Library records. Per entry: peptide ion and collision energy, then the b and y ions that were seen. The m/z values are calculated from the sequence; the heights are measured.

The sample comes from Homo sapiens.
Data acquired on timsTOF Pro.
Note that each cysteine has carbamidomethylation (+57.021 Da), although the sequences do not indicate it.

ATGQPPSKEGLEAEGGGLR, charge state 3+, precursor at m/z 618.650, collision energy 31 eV
* 230.114:44 [b3]
* 288.203:47 [y2]
* 345.224:34 [y3]
* 358.172:53 [b4]
* 455.225:47 [b5]
* 459.267:59 [y5]
* 588.310:61 [y6]
* 659.347:47 [y7]
* 700.362:66 [y14++]
* 748.889:100 [y15++]
* 755.363:7 [b16++]
* 788.390:19 [y8]
* 841.429:8 [y17++]
* 958.495:39 [y10]

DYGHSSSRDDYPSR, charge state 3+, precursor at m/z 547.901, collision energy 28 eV
* 279.098:30 [b2]
* 359.204:28 [y3]
* 473.178:8 [b4]
* 498.231:25 [y8++]
* 503.205:36 [b9++]
* 522.267:70 [y4]
* 541.747:39 [y9++]
* 560.210:26 [b5]
* 560.718:29 [b10++]
* 585.263:100 [y10++]
* 637.294:47 [y5]
* 653.792:37 [y11++]
* 682.303:72 [y12++]
* 734.292:12 [b13++]
* 752.321:24 [y6]
* 763.835:38 [y13++]
* 1283.492:20 [b11]

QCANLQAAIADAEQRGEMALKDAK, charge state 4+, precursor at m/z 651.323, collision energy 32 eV
* 333.177:100 [y3]
* 360.134:38 [b3]
* 461.272:38 [y4]
* 474.177:62 [b4]
* 574.356:74 [y5]
* 587.261:29 [b5]
* 645.393:40 [y6]
* 688.354:60 [y12++]
* 715.319:72 [b6]
* 723.872:78 [y13++]
* 776.433:50 [y7]
* 781.386:59 [y14++]
* 786.356:45 [b7]
* 816.904:99 [y15++]
* 820.894:65 [b15++]
* 849.405:53 [b16++]
* 857.393:54 [b8]
* 873.446:90 [y16++]
* 908.965:51 [y17++]
* 944.483:66 [y18++]
* 962.498:36 [y9]
* 970.477:52 [b9]
* 1014.965:30 [b19++]
* 1246.657:20 [y11]

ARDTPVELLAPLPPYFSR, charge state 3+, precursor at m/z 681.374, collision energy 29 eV
* 383.698:100 [y6++]
* 533.798:44 [b10++]
* 572.283:64 [y4]
* 582.325:79 [b11++]
* 640.341:13 [b6]
* 669.336:44 [y5]
* 766.388:95 [y6]
* 769.384:16 [b7]
* 850.475:44 [y15++]
* 879.472:28 [y7]
* 882.468:47 [b8]
* 890.985:76 [b16++]
* 934.501:13 [b17++]
* 976.525:36 [y8]
* 995.552:29 [b9]
* 1047.562:93 [y9]
* 1066.589:46 [b10]

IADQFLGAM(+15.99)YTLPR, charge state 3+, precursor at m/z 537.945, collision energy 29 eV
* 272.172:64 [y2]
* 385.256:87 [y3]
* 428.214:100 [b4]
* 434.223:88 [y7++]
* 486.303:65 [y4]
* 575.282:68 [b5]
* 649.367:75 [y5]
* 688.366:54 [b6]
* 745.388:74 [b7]
* 796.402:48 [y6]
* 924.461:65 [y8]
* 1037.545:44 [y9]

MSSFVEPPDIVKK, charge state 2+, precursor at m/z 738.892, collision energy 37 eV
* 306.112:58 [b3]
* 374.276:78 [y3]
* 453.180:59 [b4]
* 487.360:64 [y4]
* 552.249:34 [b5]
* 681.291:57 [b6]
* 699.440:71 [y6]
* 796.493:100 [y7]
* 925.535:66 [y8]
* 1024.604:63 [y9]
* 1171.672:19 [y10]
* 1258.704:9 [y11]

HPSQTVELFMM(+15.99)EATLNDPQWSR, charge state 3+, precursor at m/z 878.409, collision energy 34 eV
* 262.151:52 [y2]
* 448.230:52 [y3]
* 450.210:43 [b4]
* 520.264:59 [b9++]
* 558.775:75 [y9++]
* 576.289:65 [y4]
* 585.784:87 [b10++]
* 594.294:90 [y10++]
* 650.326:64 [b6]
* 659.302:50 [b11++]
* 673.342:99 [y5]
* 723.823:100 [b12++]
* 732.333:43 [y12++]
* 759.342:67 [b13++]
* 779.368:38 [b7]
* 788.369:61 [y6]
* 809.866:75 [b14++]
* 866.408:61 [b15++]
* 892.452:53 [b8]
* 902.411:40 [y7]
* 1015.496:26 [y8]
* 1029.469:76 [b18++]
* 1039.521:59 [b9]
* 1116.543:33 [y9]
* 1170.561:45 [b10]
* 1187.580:49 [y10]
* 1316.623:26 [y11]
* 1317.597:16 [b11]